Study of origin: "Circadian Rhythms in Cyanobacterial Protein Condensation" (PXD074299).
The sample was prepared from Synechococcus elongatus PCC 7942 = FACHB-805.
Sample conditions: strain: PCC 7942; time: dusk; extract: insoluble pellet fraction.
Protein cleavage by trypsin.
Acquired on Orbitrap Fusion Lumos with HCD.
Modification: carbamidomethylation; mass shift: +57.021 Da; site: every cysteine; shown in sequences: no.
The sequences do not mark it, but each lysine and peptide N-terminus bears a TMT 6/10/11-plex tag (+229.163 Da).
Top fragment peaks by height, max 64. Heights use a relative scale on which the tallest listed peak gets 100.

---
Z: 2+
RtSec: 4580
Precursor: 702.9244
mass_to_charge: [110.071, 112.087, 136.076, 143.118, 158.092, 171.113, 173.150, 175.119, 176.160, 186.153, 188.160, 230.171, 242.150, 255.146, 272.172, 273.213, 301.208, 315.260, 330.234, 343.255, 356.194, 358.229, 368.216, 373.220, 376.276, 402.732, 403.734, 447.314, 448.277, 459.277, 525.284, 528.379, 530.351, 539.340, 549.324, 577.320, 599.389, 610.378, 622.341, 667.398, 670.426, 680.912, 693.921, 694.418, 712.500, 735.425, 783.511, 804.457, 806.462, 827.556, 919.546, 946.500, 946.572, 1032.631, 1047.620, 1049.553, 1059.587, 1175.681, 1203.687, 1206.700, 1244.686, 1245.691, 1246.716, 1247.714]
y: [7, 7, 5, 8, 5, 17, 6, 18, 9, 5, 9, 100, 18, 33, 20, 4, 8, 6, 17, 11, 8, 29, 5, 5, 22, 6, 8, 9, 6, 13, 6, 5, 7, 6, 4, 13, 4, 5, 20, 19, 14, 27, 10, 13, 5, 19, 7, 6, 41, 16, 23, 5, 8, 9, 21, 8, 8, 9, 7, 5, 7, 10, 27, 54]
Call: QTYIAILTPR (0.99)
Molecular formula: C62[13C]4H110N15[15N]O17
Precursor error: +0.2 ppm
Explained intensity: 52%
Cleavages seen: 9 of 9
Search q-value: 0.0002
Fragment matches: 112.087 -> Imm-R-NH3; 136.076 -> Imm-Y; 158.092 -> y1-NH3; 175.119 -> y1; 230.171 -> intact tag; 255.146 -> y2-NH3; 272.172 -> y2; 330.234 -> a1; 356.194 -> y3-NH3; 358.229 -> b1; 373.220 -> y3; 459.277 -> b2; 599.389 -> y5; 622.341 -> b3; 670.426 -> y6; 693.921 -> prec-H2O++; 694.418 -> prec-NH3++; 735.425 -> b4; 783.511 -> y7; 806.462 -> b5; 919.546 -> b6; 946.572 -> y8; 1032.631 -> b7; 1047.620 -> y9